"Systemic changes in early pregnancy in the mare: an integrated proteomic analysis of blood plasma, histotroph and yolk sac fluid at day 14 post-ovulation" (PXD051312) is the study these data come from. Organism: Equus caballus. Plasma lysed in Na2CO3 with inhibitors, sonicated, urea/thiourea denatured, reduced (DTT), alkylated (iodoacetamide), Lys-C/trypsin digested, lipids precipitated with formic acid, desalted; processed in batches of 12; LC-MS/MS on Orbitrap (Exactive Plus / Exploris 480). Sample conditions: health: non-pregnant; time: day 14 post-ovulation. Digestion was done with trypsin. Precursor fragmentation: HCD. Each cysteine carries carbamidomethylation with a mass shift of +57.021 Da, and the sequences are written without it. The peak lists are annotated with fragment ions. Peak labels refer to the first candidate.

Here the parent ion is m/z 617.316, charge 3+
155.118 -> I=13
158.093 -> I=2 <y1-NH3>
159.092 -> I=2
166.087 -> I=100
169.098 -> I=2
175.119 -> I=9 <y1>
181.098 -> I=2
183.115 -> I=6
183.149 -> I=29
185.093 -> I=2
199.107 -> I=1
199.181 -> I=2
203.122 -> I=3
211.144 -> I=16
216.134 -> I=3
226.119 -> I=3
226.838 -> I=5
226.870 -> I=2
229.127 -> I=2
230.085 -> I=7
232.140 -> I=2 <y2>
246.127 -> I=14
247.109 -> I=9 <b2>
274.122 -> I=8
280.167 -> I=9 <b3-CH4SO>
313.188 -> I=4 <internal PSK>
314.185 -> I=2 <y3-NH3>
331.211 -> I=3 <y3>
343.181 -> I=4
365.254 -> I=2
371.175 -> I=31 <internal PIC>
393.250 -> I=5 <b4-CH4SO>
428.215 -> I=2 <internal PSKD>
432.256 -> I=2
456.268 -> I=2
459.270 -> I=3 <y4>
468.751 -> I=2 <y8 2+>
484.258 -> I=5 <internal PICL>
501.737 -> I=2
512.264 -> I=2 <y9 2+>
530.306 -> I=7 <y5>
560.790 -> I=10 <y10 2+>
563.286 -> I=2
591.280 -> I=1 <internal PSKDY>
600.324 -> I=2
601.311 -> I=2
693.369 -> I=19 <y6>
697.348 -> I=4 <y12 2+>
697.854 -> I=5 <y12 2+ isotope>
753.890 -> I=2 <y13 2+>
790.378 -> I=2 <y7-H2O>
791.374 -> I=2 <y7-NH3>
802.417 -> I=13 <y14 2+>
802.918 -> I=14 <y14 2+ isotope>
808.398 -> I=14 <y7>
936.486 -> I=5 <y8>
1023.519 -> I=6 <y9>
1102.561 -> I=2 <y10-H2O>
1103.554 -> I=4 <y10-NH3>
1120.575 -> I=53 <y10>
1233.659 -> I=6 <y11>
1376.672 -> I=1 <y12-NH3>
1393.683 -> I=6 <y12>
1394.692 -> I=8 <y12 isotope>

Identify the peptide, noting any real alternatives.
VM(+15.99)PICLPSKDYAQVGR [0.99]

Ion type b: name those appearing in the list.
b2.

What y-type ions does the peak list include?
y1, y2, y3, y4, y5, y6, y7, y8, y9, y10, y11, y12, y13 and y14.

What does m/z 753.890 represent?
m/z 753.890 is assigned as y13 2+, that is, the last 13 residues (ICLPSKDYAQVGR), charge 2+.